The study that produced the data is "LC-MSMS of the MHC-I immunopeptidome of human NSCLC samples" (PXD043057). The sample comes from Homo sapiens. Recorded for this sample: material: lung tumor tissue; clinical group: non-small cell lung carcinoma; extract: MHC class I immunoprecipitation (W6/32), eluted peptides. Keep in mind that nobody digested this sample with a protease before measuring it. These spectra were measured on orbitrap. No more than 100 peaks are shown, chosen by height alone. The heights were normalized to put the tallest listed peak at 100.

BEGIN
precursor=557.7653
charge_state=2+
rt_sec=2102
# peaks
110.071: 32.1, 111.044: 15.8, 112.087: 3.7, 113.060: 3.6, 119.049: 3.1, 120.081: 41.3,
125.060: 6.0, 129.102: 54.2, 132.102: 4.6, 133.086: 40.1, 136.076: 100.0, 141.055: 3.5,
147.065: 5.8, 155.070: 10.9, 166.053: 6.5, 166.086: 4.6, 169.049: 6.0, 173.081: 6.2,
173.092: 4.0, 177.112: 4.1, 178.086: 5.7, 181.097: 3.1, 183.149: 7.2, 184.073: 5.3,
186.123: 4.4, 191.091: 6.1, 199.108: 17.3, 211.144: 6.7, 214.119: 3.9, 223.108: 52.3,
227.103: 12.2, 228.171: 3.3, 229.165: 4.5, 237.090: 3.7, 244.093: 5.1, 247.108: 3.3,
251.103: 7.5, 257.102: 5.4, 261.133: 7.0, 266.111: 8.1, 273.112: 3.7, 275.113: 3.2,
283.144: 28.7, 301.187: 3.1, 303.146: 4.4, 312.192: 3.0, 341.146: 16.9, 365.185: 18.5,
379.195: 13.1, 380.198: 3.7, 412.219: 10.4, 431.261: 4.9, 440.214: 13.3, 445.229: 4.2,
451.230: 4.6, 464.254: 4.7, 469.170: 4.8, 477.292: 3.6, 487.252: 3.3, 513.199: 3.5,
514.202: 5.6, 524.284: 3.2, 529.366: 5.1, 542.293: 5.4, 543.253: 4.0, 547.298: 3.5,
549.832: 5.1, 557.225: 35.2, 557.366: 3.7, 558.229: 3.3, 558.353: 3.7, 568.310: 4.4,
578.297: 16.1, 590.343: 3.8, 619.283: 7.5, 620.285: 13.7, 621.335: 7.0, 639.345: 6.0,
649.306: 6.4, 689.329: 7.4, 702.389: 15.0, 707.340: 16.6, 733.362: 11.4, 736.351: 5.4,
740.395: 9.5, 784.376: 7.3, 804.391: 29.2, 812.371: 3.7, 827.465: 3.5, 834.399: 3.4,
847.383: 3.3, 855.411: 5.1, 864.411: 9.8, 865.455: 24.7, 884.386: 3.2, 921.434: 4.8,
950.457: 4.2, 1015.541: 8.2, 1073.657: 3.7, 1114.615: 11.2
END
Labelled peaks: 120.081 -> F immonium, 136.076 -> Y immonium, 166.053 -> y1, 173.092 -> y2-CH4SO, 237.090 -> y2, 283.144 -> a2, 301.187 -> y3-CH4SO, 341.146 -> internal PEN, 365.185 -> y3, 440.214 -> internal PENV, 464.254 -> y4, 568.310 -> internal PENVK, 578.297 -> y5, 639.345 -> internal PENVKA, 689.329 -> y6-H2O, 707.340 -> y6, 740.395 -> y7-CH4SO, 804.391 -> y7
Likeliest peptide: YFPENVKAM[Oxidation]
ID confidence: confident, 99%
Modifications: oxidation on M9 | Formula: C51H75N11O15S | Precursor error: -0.4 ppm | Cleavages seen: 7 of 8 | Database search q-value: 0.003 | Protein: Protein flightless-1 homolog (FLII, Q13045) | Stretches of unproven order: Y1-F2